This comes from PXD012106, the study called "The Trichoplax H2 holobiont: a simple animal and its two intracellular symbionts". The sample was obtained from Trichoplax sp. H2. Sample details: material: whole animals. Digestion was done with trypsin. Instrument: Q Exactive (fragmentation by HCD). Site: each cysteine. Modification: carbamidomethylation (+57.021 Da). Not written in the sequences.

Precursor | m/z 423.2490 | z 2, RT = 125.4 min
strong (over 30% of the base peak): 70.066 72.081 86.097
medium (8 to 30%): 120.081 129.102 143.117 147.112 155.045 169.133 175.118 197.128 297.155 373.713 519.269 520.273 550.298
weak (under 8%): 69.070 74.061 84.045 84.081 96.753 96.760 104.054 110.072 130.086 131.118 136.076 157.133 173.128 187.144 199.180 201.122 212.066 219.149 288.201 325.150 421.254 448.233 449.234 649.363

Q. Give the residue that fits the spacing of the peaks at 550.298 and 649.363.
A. Gap: 99.065 | Match: valine (V) | Residue mass: 99.068

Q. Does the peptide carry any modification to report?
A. No.

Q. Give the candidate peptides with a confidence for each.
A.
1. VPVEVFR (very strong)

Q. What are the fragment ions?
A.
175.118 → y1
421.254 → y3
550.298 → y4
649.363 → y5
373.713 → y6^2
197.128 → b2
169.133 → a2
70.066 → P immonium
72.081 → V immonium
84.045 → E-H2O immonium
120.081 → F immonium

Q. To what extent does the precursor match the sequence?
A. The computed m/z is 423.2476; the error is therefore +3.3 ppm.

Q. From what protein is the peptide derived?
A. Uncharacterized protein (TRIADDRAFT_52896, B3RMR5, Trichoplax adhaerens), residues 105 to 111.

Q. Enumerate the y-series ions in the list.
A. y1, y3, y4, y5 and y6.

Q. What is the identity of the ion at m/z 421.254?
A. It is y3 at m/z 421.254: the last 3 residues (VFR), charge 1+.